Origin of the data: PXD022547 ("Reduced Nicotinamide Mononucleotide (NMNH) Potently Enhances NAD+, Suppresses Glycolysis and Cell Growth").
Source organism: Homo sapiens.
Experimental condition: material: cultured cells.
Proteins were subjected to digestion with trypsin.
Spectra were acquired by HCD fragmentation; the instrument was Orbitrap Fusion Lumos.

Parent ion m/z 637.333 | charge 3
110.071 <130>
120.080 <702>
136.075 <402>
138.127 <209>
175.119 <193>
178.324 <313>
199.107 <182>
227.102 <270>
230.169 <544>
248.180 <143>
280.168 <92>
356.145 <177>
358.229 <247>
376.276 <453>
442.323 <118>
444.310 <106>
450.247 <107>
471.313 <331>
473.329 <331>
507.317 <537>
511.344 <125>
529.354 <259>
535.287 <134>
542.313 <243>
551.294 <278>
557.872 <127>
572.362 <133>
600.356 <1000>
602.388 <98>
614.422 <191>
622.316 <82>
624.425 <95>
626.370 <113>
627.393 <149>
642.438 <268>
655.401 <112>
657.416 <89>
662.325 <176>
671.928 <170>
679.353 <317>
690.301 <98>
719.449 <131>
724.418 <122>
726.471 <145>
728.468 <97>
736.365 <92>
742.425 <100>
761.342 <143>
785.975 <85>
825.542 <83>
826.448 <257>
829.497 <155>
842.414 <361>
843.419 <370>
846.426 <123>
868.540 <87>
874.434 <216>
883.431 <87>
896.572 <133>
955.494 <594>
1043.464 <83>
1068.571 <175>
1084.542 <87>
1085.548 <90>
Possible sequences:
* (tmt)-QLEPEELYQTFQR | 99%
Molecular formula: C83[13C]4H133N20[15N]O27
Intensity explained: 48%
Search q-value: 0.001
From protein: Elongation factor 2 (EEF2, P13639)
Position in protein: 168-180
Taxon: Homo sapiens
Peptide ends: one end was not made by the enzyme
Order taken from the database: P4-E5, F11-Q12
Labelled peaks:
* 175.12 = y1
* 450.25 = y3
* 551.29 = y4
* 679.35 = y5
* 842.41 = y6
* 1084.54 = y8
* 358.23 = b1
* 471.31 = b2
* 600.36 = b3
* 826.45 = b5
* 955.49 = b6
* 1068.57 = b7
* 662.33 = y5-17
* 572.36 = a3
* 356.15 = internal EPE
* 120.08 = Imm-F
* 136.08 = Imm-Y
* 230.17 = tag ion
* 843.42 = y6 iso1
* 1085.55 = y8 iso1